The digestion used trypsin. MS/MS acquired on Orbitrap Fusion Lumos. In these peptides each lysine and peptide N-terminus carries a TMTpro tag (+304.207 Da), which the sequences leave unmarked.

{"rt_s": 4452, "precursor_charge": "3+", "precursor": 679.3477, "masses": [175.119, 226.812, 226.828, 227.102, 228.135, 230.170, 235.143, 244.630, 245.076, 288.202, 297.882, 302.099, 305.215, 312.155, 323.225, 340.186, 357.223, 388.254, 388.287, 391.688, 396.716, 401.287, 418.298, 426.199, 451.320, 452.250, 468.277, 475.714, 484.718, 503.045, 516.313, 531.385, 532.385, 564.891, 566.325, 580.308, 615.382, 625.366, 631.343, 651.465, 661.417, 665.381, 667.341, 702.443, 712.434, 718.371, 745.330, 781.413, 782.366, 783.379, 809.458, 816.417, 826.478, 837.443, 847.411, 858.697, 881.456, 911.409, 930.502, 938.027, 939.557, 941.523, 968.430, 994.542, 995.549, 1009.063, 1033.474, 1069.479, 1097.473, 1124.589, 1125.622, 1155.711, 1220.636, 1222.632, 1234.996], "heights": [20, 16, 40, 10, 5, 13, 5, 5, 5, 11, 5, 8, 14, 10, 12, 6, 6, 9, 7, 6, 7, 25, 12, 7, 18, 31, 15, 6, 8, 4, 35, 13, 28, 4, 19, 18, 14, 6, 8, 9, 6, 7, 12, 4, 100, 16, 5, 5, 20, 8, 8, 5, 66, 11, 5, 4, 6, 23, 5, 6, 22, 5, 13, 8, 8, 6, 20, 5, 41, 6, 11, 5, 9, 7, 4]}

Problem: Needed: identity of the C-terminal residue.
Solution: Arginine (R)

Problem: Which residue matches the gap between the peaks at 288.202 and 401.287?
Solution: The interval measures 113.085 and matches leucine or isoleucine (L/I), residue mass 113.084.

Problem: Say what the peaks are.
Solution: {"712.434": "y6", "826.478": "y7", "1097.473": "b7", "516.313": "y4", "452.250": "b1", "401.287": "y3", "911.409": "b5", "939.557": "y8", "782.366": "b4", "175.119": "y1", "1033.474": "b7-CH4SO", "580.308": "b2", "718.371": "b4-CH4SO", "305.215": "tag ion", "615.382": "y5", "968.430": "b6", "667.341": "b3", "1125.622": "y10", "288.202": "y2", "312.155": "internal-PVD", "809.458": "y7-NH3", "302.099": "internal-DEG", "426.199": "internal-NPVD", "1069.479": "a7", "847.411": "b5-CH4SO", "245.076": "internal-DE", "228.135": "internal-IN"}

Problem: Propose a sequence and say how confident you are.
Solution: M[Oxidation]QSDEGEINPVDILR
P(correct): 99%
Competing matches: nothing close